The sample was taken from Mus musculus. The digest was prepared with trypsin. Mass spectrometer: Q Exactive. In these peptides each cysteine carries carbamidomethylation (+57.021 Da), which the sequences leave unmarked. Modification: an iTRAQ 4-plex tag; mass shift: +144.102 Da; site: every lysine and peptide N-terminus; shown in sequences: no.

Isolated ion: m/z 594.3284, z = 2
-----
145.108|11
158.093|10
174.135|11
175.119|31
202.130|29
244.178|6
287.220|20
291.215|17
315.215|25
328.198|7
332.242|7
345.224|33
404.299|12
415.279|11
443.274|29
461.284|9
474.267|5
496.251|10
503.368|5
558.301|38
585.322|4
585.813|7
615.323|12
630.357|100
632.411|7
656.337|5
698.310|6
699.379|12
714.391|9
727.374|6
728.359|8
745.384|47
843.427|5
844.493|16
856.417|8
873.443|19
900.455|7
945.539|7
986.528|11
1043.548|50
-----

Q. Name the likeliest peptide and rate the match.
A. GLQN(deam)GVEGLR, firm, 99%

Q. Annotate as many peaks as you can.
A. 175.12 y1 | 345.22 y3 | 474.27 y4 | 630.36 y6 | 745.38 y7 | 873.44 y8 | 986.53 y9 | 202.13 b1 | 315.22 b2 | 443.27 b3 | 558.30 b4 | 615.32 b5 | 714.39 b6 | 843.43 b7 | 900.46 b8 | 158.09 y1-NH3 | 328.20 y3-NH3 | 727.37 y7-H2O | 728.36 y7-NH3 | 856.42 y8-NH3 | 174.14 a1 | 287.22 a2 | 415.28 a3 | 585.32 prec-H2O++ | 585.81 prec-NH3++ | 145.11 whole tag

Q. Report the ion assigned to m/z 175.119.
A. That peak, m/z 175.119, is y1: the last residue (R), charge 1+.

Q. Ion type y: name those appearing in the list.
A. y1, y3, y4, y6, y7, y8 and y9.